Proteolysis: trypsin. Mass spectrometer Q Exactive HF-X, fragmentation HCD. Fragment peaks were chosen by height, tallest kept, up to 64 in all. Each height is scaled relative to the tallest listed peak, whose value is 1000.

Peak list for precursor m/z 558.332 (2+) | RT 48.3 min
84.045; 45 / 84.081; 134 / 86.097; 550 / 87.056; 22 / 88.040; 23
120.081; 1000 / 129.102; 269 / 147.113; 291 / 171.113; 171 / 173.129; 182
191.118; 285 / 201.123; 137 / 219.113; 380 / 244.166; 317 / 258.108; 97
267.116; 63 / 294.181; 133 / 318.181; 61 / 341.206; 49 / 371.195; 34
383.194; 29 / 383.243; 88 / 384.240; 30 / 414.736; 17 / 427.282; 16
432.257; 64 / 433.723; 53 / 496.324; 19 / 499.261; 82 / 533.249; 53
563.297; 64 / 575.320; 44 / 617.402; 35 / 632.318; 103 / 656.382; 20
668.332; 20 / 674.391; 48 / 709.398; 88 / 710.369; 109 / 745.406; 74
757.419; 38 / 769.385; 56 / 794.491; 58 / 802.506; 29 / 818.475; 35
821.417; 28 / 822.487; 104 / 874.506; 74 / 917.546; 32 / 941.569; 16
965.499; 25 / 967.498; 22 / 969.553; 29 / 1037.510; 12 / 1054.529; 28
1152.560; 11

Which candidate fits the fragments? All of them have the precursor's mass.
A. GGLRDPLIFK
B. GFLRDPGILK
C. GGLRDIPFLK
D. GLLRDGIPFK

Answer: A

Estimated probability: 0.99
Assignments: 84.081 is immonium K-NH3, 86.097 is immonium L/I, 87.056 is a2, 88.040 is immonium D, 120.081 is immonium F, 129.102 is y1-H2O, 147.113 is y1, 171.113 is internal GL, 294.181 is y2, 384.240 is b4, 499.261 is b5, 617.402 is y5, 709.398 is b7, 794.491 is a8, 822.487 is b8, 969.553 is b9
Likely co-fragmented peptide: TPVRGEEPVFMVTGR, 3+, precursor 558.96. Ions: 432.257 is y4, 563.297 is y5, 710.369 is y6, 769.385 is b7